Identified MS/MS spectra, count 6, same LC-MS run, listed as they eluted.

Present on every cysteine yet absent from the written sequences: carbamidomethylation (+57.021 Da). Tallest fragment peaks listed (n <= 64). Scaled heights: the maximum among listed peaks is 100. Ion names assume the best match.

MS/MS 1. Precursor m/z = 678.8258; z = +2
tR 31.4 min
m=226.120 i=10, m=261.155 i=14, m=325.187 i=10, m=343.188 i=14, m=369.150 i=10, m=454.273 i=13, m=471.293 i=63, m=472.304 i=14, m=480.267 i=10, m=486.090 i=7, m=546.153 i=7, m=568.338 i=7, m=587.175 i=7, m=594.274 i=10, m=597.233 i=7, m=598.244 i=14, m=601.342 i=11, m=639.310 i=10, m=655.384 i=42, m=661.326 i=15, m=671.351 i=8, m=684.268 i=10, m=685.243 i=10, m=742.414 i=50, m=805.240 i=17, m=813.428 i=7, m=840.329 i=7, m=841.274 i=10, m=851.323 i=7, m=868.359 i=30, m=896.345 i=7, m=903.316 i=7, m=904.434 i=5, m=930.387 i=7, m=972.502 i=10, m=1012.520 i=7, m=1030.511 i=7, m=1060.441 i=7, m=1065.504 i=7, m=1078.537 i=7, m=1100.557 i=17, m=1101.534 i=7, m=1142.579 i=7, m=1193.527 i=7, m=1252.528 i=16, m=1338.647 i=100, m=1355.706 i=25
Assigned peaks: 261.16 y2 +NK | 471.29 y4 +PL | 655.38 y6 +PS | 742.41 y7 +S | 454.27 y4-NH3 | 597.23 b5-H2O | 684.27 b6-H2O | 685.24 b6-NH3 | 868.36 b8-H2O | 1193.53 b11-NH3 | 325.19 internal PLN
Peptide call: QQENDSPSPLNK
Conf.: probable

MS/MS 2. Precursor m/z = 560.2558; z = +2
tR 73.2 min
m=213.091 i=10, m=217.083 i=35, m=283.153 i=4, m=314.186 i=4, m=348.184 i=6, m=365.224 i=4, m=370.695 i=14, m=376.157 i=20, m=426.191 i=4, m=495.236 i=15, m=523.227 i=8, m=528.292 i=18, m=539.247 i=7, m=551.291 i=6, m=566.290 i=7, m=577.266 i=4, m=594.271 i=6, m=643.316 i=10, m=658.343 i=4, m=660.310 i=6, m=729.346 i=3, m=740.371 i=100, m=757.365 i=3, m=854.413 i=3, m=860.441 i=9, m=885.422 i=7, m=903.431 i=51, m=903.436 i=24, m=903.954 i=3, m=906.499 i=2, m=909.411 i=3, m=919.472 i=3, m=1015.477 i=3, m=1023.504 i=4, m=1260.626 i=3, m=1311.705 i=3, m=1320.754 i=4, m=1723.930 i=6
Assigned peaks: 365.22 y3 +FAK | 528.29 y4 +Y | 643.32 y5 +D | 740.37 y6 +P | 370.70 y6^2 | 903.43 y7 +Y | 217.08 b2 +SE | 885.42 y7-H2O | 213.09 internal PD | 376.16 internal YPD | 523.23 internal PDYF
Peptide call: SEYPDYFAK
Conf.: secure

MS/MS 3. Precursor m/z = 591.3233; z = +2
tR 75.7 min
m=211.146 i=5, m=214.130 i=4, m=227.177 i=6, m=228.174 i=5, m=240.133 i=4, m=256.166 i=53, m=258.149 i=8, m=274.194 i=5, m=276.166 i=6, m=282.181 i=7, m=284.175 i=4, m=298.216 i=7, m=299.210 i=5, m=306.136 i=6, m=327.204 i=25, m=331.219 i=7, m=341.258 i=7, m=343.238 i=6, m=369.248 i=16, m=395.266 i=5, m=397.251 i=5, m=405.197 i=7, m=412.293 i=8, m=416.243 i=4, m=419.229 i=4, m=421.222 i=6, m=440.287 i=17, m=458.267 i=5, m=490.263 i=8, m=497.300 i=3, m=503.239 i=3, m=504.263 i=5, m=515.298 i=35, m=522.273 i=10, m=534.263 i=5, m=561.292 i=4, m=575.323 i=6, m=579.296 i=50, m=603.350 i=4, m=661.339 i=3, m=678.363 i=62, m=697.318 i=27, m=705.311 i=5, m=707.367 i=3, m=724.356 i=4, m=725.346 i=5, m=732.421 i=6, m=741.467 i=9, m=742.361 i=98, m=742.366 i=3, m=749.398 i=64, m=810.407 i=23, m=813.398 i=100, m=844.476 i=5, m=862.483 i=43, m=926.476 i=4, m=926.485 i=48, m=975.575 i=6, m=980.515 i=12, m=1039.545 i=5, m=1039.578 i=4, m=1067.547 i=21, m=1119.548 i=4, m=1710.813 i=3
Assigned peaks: 421.22 y3 +M[+15.9949]VR | 522.27 y4 +T | 579.30 y5 +G | 742.36 y6 +Y | 813.40 y7 +A | 926.48 y8 +L | 1039.55 y9 +I | 256.17 b3 +AAI | 369.25 b4 +L | 440.29 b5 +A | 603.35 b6 +Y | 504.26 y4-H2O | 515.30 y5-CH4SO | 561.29 y5-H2O | 724.36 y6-H2O | 749.40 y7-CH4SO | 862.48 y8-CH4SO | 228.17 a3 | 341.26 a4 | 412.29 a5 | 227.18 internal IL
Peptide call: AAILAYGTM[+15.9949]VR
Conf.: secure

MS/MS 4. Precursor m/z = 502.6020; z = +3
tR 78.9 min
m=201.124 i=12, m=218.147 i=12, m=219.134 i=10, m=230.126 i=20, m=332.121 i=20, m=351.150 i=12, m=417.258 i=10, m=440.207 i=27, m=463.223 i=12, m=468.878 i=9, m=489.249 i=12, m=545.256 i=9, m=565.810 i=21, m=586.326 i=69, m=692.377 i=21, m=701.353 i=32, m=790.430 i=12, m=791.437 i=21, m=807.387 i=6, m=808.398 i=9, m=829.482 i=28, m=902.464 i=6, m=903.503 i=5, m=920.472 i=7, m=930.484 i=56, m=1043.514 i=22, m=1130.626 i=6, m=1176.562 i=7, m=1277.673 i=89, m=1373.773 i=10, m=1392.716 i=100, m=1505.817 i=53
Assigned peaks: 218.15 y2 +AK | 586.33 y6 | 701.35 y7 +D | 930.48 y9 +TK | 1130.63 y11 +SI | 565.81 y11^2 | 1277.67 y12 +F | 1392.72 y13 +D | 463.22 b4 | 920.47 b8 | 902.46 b8-H2O | 201.12 a2
Peptide call: LDFSITKDPAAEAK
Conf.: secure

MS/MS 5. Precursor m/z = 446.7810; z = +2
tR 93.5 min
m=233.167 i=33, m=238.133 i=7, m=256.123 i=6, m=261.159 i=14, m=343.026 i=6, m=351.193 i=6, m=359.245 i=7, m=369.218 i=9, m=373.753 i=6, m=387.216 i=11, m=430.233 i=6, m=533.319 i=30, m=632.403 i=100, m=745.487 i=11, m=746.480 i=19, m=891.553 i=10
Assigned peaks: 533.32 y5 | 632.40 y6 +V | 745.49 y7 +L | 261.16 b2 +FL | 233.17 a2
Peptide call: FLVSSLVK
Conf.: probable

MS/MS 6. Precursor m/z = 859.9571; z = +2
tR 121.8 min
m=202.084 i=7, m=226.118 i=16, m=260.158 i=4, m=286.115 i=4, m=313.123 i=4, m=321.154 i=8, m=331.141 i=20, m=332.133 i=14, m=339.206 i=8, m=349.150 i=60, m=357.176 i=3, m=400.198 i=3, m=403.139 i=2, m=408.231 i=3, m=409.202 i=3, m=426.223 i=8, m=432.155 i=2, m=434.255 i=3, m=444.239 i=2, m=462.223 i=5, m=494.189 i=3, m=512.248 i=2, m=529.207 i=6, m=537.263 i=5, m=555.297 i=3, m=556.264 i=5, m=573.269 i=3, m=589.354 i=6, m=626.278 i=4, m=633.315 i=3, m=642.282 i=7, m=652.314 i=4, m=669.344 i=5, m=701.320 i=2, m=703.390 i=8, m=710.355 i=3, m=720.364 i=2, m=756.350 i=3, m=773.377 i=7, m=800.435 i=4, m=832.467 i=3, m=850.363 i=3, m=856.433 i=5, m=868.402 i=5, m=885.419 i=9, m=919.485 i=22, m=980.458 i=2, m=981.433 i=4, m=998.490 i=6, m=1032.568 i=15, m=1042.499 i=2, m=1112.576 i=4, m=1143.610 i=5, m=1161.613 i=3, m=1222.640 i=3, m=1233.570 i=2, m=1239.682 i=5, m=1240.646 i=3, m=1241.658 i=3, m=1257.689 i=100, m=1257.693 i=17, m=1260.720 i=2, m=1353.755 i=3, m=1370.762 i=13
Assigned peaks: 589.35 y5 | 703.39 y6 +N | 919.49 y8 +SE | 1032.57 y9 +I | 1257.69 y11 +PQ | 1370.76 y12 +L | 202.08 b2 +NS | 349.15 b3 +F | 800.44 b7 | 1143.61 y10-NH3 | 1239.68 y11-H2O | 1240.65 y11-NH3 | 1353.76 y12-NH3 | 331.14 b3-H2O | 332.13 b3-NH3 | 669.34 b6-H2O | 998.49 b9-H2O | 321.15 a3 | 339.21 internal LPQ | 1241.66 y11-NH3+i
Peptide call: NSFLPQISENSEILK
Conf.: secure

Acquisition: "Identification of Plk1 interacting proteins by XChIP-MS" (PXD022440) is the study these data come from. Source organism: Xenopus laevis. Formaldehyde cross-linked nuclei, sonication, immunoprecipitation with anti-Plk1 or pre-immune serum on protein A Sepharose, short SDS-PAGE, in-gel trypsin digestion; nanoRSLC C18 75 cm, 180 min gradient, TripleTOF 4600, DDA top 20 CID. Proteins were digested with trypsin. The instrument in this experiment was TripleTOF 4600.